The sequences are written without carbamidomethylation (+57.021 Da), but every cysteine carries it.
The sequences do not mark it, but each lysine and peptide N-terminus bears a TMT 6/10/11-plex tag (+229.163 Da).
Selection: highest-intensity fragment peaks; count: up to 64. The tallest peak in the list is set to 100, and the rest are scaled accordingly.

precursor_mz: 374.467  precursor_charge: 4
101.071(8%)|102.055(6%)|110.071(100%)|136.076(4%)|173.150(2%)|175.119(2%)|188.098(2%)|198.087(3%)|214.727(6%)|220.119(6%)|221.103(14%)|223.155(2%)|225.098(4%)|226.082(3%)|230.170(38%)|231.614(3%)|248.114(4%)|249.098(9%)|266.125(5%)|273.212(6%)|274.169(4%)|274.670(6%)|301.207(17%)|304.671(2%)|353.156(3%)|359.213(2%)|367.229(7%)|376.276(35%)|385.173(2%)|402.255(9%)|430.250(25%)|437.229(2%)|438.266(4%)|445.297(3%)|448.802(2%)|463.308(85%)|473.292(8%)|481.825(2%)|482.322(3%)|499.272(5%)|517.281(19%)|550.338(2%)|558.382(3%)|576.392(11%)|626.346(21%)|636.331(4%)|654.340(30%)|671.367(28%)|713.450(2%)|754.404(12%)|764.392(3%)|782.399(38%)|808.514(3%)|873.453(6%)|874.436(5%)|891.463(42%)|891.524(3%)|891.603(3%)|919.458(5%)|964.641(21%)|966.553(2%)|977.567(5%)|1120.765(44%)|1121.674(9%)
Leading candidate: AESHQHLSK, probability 99%
Formula: C59[13C]8H109N17[15N]2O19 | Theoretical neutral mass: 1493.8356 Da | Observed mass: 1493.839 Da | Specificity: one end was not made by the enzyme
Fragment annotation: {"Q immonium": 101.07, "E immonium": 102.06, "H immonium": 110.07, "y2-H2O 2+": 223.16, "internal SH": 225.10, "tag ion": 230.17, "internal HQ": 266.13, "a1": 273.21, "b1": 301.21, "internal SHQ": 353.16, "y1": 376.28, "a2": 402.26, "b2": 430.25, "y2-H2O": 445.30, "y2": 463.31, "b3-H2O": 499.27, "b3": 517.28, "y3-H2O": 558.38, "y3": 576.39, "a4": 626.35, "b4-H2O": 636.33, "b4": 654.34, "y4": 713.45, "a5": 754.40, "b5-H2O": 764.39, "b5": 782.40, "a6": 891.46, "b6": 919.46}

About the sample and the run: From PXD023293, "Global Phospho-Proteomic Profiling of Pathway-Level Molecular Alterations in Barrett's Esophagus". The analysed material came from Homo sapiens. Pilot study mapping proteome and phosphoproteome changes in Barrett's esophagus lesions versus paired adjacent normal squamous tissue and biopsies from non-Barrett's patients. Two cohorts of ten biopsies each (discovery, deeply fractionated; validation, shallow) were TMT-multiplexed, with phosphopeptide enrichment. Recorded for this sample: material: esophageal biopsy; multiplexed: Barrett's esophagus, paired adjacent normal and non-Barrett's control biopsies. The protease here was trypsin. Instrument for these spectra: Q Exactive HF-X. Note that fragments of known charge are reported as if singly charged.